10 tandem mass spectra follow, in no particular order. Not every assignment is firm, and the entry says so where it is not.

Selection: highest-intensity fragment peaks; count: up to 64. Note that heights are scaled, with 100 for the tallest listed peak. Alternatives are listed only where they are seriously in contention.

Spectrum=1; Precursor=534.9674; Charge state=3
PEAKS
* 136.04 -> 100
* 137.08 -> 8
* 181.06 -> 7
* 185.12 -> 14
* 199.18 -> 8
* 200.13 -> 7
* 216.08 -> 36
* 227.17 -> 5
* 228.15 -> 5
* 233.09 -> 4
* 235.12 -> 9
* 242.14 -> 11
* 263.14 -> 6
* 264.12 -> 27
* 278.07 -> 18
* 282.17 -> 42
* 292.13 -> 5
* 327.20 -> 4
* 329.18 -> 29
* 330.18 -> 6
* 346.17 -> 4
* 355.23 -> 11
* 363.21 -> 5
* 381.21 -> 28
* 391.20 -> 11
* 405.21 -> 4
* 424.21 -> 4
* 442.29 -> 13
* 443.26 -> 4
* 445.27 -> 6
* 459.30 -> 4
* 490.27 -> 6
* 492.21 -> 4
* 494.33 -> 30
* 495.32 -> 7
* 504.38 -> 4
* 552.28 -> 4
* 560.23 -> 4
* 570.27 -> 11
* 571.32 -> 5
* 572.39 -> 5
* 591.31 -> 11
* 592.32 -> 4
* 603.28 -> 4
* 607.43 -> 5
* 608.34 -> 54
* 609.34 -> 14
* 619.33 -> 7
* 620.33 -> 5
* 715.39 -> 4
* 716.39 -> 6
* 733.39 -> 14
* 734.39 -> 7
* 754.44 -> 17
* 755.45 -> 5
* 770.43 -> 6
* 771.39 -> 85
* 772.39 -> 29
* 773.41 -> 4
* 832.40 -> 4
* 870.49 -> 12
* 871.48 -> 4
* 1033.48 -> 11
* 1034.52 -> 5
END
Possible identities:
  SQLLQYVYNLVPR(+10) | firm
Modified residues: a heavy SILAC label on R13 | Residues the ladder does not order: S1-Q2
Assignments: 136.04 -> Y immonium, 185.12 -> y(1), 216.08 -> b(2), 264.12 -> y(2)-18, 282.17 -> y(2), 329.18 -> b(3), 363.21 -> y(3)-18, 381.21 -> y(3), 424.21 -> b(4)-18, 442.29 -> b(4), 443.26 -> b(4) 13C, 494.33 -> y(4), 495.32 -> y(4) 13C, 552.28 -> b(5)-18, 570.27 -> b(5), 571.32 -> b(5) 13C, 591.31 -> y(5)-17, 592.32 -> y(5)-17 13C, 608.34 -> y(5), 609.34 -> y(5) 13C, 715.39 -> b(6)-18, 716.39 -> b(6)-17, 733.39 -> b(6), 734.39 -> b(6) 13C, 754.44 -> y(6)-17, 755.45 -> y(6)-17 13C, 771.39 -> y(6), 772.39 -> y(6) 13C, 832.40 -> b(7), 870.49 -> y(7), 871.48 -> y(7) 13C, 1033.48 -> y(8), 1034.52 -> y(8) 13C

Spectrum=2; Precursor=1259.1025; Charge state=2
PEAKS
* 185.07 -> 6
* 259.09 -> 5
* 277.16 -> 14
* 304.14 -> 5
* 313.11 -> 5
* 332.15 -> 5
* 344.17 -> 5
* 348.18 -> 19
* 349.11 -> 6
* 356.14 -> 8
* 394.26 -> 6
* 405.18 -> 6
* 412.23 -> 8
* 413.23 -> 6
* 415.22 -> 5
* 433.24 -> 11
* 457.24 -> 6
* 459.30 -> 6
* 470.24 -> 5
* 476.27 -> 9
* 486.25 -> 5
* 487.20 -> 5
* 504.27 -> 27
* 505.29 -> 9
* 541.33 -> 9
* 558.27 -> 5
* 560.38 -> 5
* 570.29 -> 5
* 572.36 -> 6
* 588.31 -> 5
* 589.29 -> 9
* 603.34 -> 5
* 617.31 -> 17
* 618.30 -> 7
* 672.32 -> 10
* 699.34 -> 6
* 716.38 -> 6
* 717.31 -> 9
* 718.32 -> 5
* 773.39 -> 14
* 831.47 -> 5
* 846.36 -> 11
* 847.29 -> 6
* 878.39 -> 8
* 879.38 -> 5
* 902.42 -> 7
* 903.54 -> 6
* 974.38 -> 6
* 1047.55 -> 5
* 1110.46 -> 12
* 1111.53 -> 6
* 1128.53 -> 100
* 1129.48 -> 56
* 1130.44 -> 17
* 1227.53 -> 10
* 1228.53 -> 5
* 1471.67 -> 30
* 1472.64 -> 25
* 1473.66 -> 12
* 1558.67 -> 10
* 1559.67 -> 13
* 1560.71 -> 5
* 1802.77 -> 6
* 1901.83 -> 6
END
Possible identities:
  GVFEAIVDQSPFVPEETMEEQK(+8) | firm
Modified residues: a heavy SILAC label on K22 | Residues the ladder does not order: G1-F3, P11-F12, P14-E15, E20-K22
Assignments: 304.14 -> b(3), 394.26 -> y(3)-18, 405.18 -> a(4), 412.23 -> y(3), 415.22 -> b(4)-18, 433.24 -> b(4), 476.27 -> a(5), 486.25 -> b(5)-18, 487.20 -> b(5)-17, 504.27 -> b(5), 505.29 -> b(5) 13C, 541.33 -> y(4), 589.29 -> a(6), 617.31 -> b(6), 618.30 -> b(6) 13C, 672.32 -> y(5), 699.34 -> b(7)-17, 716.38 -> b(7), 773.39 -> y(6), 831.47 -> b(8), 902.42 -> y(7), 1110.46 -> y(9)-18, 1128.53 -> y(9), 1129.48 -> y(9) 13C, 1227.53 -> y(10), 1228.53 -> y(10) 13C, 1471.67 -> y(12), 1472.64 -> y(12) 13C, 1558.67 -> y(13)

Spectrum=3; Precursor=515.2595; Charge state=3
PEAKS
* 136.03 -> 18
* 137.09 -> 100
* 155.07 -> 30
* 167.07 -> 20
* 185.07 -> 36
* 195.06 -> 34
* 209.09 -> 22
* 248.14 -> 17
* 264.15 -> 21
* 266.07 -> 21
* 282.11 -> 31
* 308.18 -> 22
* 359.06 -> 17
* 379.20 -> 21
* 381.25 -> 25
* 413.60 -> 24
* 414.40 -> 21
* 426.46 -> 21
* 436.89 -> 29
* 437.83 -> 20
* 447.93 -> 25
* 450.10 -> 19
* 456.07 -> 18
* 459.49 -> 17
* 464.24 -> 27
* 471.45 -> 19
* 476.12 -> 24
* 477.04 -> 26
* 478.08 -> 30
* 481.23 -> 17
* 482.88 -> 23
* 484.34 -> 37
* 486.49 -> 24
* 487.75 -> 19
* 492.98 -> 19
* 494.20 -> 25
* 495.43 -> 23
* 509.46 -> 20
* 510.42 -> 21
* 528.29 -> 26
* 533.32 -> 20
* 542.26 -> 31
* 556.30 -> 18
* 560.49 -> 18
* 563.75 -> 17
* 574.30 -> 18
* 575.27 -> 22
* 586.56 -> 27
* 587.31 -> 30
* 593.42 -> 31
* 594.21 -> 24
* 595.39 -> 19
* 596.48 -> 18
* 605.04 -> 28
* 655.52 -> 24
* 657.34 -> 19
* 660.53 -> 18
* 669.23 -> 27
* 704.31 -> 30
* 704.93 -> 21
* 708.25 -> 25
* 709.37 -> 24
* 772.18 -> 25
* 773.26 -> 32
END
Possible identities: not identified

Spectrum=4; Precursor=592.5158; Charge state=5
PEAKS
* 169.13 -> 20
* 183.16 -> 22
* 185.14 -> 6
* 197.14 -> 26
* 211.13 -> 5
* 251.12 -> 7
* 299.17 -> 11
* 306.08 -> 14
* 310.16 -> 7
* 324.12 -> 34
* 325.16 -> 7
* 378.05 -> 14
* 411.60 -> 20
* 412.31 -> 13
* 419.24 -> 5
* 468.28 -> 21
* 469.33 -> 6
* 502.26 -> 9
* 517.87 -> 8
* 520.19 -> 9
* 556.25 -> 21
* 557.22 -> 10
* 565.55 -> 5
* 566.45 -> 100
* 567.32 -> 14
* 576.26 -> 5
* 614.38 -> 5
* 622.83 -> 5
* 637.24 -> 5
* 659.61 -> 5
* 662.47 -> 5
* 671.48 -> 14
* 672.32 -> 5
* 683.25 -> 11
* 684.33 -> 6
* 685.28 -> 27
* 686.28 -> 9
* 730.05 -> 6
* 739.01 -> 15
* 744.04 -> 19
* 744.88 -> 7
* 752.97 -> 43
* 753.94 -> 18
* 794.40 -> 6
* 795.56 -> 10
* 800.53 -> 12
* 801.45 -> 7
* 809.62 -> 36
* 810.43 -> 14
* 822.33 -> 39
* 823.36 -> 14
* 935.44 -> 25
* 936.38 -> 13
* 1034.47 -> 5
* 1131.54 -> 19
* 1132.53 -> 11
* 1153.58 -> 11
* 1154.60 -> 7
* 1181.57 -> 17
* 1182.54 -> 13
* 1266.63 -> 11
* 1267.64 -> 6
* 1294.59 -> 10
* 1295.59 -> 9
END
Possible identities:
  EGHPVYPQLR(+10)PGYIPIPVLHEGAENR(+10) | firm
Modified residues: a heavy SILAC label on R10 and a heavy SILAC label on R26 | Residues the ladder does not order: E1-H3, P7-Y13, I14-P15, G22-E24
Assignments: 169.13 -> b(2)-18, 185.14 -> y(1), 211.13 -> b(4)^2, 299.17 -> y(2), 306.08 -> b(3)-18, 324.12 -> b(3), 411.60 -> y(7)^2, 468.28 -> y(8)^2, 502.26 -> b(5)-18 or b(13)^3, 517.87 -> y(9)^2, 520.19 -> b(5), 556.25 -> y(5), 557.22 -> y(5) 13C, 566.45 -> y(10)^2, 622.83 -> y(11)^2, 671.48 -> b(12)^2 or y(12)^2, 683.25 -> b(6), 684.33 -> b(6) 13C, 685.28 -> y(6), 686.28 -> y(6) 13C, 744.04 -> b(13)-18^2, 752.97 -> b(13)^2, 800.53 -> b(14)-18^2 or y(14)-18^2, 809.62 -> y(14)^2 or b(14)^2, 822.33 -> y(7), 823.36 -> y(7) 13C, 935.44 -> y(8), 936.38 -> y(8) 13C, 1034.47 -> y(9), 1131.54 -> y(10), 1132.53 -> y(10) 13C, 1266.63 -> b(11)-18 or b(23)^2

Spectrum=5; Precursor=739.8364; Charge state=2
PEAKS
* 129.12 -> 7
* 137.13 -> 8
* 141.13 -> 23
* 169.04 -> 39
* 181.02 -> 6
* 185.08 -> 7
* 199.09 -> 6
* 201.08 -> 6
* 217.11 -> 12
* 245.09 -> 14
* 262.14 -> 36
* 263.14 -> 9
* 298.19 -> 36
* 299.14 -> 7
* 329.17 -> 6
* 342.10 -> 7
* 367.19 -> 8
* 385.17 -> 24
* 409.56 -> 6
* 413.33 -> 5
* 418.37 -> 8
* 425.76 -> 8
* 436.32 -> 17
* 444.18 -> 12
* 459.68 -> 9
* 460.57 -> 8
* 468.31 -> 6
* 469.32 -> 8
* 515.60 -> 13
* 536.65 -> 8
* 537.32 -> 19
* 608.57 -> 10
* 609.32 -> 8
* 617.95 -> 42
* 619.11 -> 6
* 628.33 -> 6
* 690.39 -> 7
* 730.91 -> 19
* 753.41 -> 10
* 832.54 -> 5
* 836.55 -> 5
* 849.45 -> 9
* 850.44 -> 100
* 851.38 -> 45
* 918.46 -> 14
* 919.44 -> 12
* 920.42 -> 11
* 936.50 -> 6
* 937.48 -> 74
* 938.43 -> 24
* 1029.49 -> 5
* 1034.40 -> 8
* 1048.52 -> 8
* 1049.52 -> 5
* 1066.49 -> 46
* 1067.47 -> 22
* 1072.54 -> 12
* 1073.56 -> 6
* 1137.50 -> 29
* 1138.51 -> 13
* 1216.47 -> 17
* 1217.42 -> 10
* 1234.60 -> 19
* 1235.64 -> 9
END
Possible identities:
  DEPAESPSETPGPR(+10) | firm
Modified residues: a heavy SILAC label on R14 | Residues the ladder does not order: D1-E2, S8-E9, P11-P13
Assignments: 185.08 -> y(1), 217.11 -> a(2), 245.09 -> b(2), 342.10 -> b(3), 385.17 -> a(4), 413.33 -> b(4), 425.76 -> y(8)^2, 436.32 -> y(4), 469.32 -> y(9)^2, 537.32 -> y(5), 617.95 -> y(12)^2, 730.91 -> prec-18^2, 753.41 -> y(7), 832.54 -> y(8)-18, 850.44 -> y(8), 851.38 -> y(8) 13C, 937.48 -> y(9), 938.43 -> y(9) 13C, 1048.52 -> y(10)-18, 1066.49 -> y(10), 1067.47 -> y(10) 13C, 1137.50 -> y(11), 1138.51 -> y(11) 13C, 1234.60 -> y(12), 1235.64 -> y(12) 13C

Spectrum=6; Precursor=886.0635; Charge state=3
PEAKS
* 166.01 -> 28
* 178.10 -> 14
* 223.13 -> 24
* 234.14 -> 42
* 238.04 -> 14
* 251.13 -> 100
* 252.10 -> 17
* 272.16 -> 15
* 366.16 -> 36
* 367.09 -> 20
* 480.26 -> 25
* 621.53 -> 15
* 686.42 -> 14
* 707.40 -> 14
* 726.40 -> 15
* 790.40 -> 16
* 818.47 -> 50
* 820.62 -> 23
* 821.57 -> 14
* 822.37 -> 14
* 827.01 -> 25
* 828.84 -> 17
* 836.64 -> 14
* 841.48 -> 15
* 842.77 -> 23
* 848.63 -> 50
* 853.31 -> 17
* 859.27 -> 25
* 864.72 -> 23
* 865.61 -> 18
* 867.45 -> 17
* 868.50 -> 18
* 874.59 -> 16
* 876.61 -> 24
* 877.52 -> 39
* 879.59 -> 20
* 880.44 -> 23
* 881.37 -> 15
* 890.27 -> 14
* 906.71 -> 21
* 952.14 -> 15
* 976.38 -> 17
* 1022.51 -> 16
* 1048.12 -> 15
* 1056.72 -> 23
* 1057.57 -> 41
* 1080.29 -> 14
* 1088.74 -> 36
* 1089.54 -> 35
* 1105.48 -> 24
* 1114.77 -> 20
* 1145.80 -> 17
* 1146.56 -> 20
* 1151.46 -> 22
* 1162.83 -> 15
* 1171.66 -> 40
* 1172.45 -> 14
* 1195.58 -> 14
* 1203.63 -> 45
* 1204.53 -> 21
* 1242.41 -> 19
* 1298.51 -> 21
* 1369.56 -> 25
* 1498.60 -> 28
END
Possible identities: no confident match

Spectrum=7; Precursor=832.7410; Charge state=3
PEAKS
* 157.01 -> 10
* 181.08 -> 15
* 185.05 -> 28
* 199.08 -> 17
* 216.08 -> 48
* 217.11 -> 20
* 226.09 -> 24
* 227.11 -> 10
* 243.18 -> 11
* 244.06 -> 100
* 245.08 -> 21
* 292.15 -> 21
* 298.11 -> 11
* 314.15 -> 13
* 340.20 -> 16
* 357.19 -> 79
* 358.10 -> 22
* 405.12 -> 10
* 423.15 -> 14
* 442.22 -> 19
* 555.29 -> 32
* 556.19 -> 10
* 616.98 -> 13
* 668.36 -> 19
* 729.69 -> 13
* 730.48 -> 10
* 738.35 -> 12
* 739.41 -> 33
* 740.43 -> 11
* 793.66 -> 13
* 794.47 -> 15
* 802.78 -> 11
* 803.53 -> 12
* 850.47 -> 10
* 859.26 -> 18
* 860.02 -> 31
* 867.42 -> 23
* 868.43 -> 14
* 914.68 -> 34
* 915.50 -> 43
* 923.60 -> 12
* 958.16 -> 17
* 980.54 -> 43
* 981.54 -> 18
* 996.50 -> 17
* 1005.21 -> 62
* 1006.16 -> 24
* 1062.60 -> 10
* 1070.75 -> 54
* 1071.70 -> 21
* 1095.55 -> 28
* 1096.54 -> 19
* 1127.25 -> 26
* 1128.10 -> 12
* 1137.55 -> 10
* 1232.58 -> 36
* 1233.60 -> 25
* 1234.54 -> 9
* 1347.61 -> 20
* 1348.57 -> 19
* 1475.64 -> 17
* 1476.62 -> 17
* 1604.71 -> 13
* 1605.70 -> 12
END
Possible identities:
  NELMYQLEQDHDLQAILQER(+10) | firm
Modified residues: a heavy SILAC label on R20 | Residues the ladder does not order: N1-E2
Assignments: 185.05 -> y(1), 216.08 -> a(2), 226.09 -> b(2)-18, 244.06 -> b(2), 314.15 -> y(2), 340.20 -> b(3)-17, 357.19 -> b(3), 358.10 -> b(3) 13C, 442.22 -> y(3), 555.29 -> y(4), 556.19 -> y(4) 13C, 616.98 -> y(10)^2, 668.36 -> y(5), 738.35 -> y(12)^2, 739.41 -> y(6), 740.43 -> y(6) 13C, 802.78 -> y(13)^2, 850.47 -> y(7)-17 or y(14)-18^2, 859.26 -> y(14)^2, 867.42 -> y(7), 868.43 -> y(7) 13C, 914.68 -> b(15)^2 or y(15)-18^2, 923.60 -> y(15)^2, 980.54 -> y(8), 981.54 -> y(8) 13C, 1005.21 -> y(16)^2, 1070.75 -> y(17)^2, 1095.55 -> y(9), 1096.54 -> y(9) 13C, 1127.25 -> y(18)^2, 1232.58 -> y(10), 1233.60 -> y(10) 13C, 1347.61 -> y(11), 1348.57 -> y(11) 13C, 1475.64 -> y(12), 1476.62 -> y(12) 13C, 1604.71 -> y(13), 1605.70 -> y(13) 13C

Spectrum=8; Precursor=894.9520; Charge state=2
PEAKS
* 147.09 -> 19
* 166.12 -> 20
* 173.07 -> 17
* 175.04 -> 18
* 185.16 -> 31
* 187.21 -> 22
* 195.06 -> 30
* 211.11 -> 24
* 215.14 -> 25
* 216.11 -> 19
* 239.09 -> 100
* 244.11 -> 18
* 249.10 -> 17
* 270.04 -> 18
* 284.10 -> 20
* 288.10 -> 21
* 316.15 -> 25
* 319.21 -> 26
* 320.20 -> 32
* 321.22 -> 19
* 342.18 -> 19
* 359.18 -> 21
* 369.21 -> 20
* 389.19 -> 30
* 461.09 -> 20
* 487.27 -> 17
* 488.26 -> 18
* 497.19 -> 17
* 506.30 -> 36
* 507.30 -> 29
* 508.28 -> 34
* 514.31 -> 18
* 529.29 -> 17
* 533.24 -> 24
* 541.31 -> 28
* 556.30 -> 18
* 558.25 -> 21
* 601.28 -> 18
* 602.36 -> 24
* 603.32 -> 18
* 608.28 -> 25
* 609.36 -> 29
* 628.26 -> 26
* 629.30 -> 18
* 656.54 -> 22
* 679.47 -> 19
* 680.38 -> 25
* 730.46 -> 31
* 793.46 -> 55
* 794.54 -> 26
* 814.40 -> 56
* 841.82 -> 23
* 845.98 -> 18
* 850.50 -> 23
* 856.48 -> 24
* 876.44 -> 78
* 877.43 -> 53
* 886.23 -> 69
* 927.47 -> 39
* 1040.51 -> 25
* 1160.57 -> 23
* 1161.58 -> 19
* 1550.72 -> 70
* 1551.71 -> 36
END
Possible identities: unidentified

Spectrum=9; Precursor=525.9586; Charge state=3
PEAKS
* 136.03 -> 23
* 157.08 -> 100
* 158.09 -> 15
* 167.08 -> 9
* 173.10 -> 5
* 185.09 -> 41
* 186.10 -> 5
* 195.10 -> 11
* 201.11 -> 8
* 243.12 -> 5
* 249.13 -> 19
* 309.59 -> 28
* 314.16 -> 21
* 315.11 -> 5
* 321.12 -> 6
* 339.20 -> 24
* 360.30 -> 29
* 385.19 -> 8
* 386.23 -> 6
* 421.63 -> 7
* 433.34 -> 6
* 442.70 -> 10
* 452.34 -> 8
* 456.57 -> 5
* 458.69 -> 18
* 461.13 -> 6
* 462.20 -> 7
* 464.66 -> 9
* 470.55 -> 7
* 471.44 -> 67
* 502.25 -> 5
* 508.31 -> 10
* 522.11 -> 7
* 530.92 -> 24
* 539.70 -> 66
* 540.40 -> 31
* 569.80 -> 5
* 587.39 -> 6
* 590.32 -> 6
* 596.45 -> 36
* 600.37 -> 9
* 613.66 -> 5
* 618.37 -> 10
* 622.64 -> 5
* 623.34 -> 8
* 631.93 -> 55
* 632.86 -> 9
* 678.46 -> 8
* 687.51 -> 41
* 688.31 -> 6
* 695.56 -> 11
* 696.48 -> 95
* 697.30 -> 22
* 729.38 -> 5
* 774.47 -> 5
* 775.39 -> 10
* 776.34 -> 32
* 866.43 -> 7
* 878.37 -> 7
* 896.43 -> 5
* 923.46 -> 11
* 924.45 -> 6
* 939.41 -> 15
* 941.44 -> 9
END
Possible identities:
  AIEALHGHELR(+10)PGR(+10) | firm
Modified residues: a heavy SILAC label on R11 and a heavy SILAC label on R14 | Residues the ladder does not order: A1-E3, H8-E9, L10-R11, P12-R14
Assignments: 157.08 -> a(2), 167.08 -> b(2)-18 or y(1)-18, 185.09 -> y(1) or b(2), 314.16 -> b(3), 321.12 -> y(3)-18, 339.20 -> y(3), 360.30 -> y(9)^3, 385.19 -> b(4), 442.70 -> y(7)^2, 464.66 -> y(12)^3 or b(13)^3, 471.44 -> y(8)^2, 530.92 -> y(9)-18^2, 539.70 -> y(9)^2, 596.45 -> y(10)^2, 600.37 -> y(5)-18, 618.37 -> y(5), 631.93 -> y(11)^2, 687.51 -> b(13)-18^2 or y(12)-18^2, 696.48 -> y(12)^2 or b(13)^2, 729.38 -> y(6)-18, 866.43 -> y(7)-18, 923.46 -> y(8)-18, 924.45 -> y(8)-18 13C, 941.44 -> y(8)

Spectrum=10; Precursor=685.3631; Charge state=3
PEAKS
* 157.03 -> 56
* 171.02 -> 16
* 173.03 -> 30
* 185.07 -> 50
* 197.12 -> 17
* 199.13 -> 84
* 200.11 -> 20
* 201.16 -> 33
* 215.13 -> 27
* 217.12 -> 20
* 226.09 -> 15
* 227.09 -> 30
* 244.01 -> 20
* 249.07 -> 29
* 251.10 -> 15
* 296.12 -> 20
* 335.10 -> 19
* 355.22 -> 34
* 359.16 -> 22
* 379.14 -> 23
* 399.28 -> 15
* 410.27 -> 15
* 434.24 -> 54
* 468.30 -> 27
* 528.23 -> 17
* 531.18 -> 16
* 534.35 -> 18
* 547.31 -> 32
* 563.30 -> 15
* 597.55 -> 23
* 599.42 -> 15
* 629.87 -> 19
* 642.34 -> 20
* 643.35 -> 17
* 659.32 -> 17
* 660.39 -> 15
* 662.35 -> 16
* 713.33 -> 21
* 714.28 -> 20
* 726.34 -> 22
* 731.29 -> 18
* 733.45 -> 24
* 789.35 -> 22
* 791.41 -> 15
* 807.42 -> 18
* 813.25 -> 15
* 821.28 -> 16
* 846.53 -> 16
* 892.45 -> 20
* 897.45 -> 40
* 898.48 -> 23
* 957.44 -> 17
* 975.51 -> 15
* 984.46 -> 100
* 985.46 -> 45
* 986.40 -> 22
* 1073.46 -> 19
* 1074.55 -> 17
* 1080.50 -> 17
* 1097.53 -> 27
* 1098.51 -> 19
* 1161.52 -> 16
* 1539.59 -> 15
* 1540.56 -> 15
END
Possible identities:
  LISLTDENALSGNEELTVK(+8) | firm
Modified residues: a heavy SILAC label on K19 | Residues the ladder does not order: S3-T5, D6-A9, G12-N13, T17-K19
Assignments: 199.13 -> a(2), 227.09 -> b(2), 296.12 -> b(3)-18, 355.22 -> y(3), 399.28 -> a(4), 468.30 -> y(4), 528.23 -> b(5), 726.34 -> y(6), 897.45 -> y(8), 898.48 -> y(8) 13C, 957.44 -> b(9), 984.46 -> y(9), 985.46 -> y(9) 13C, 1080.50 -> y(10)-17, 1097.53 -> y(10), 1098.51 -> y(10) 13C

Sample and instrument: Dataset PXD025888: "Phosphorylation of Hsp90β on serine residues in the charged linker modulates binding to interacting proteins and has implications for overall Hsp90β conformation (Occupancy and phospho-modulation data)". The origin of the sample is Homo sapiens. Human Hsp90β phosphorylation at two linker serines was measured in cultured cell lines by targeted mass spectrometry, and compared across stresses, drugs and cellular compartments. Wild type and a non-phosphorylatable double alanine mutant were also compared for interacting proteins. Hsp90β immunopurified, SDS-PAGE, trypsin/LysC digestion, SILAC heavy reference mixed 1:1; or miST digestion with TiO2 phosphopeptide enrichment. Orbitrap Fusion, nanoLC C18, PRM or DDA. What were the spectra measured on? Orbitrap Fusion. Fragment m/z values are accurate only to about 0.5.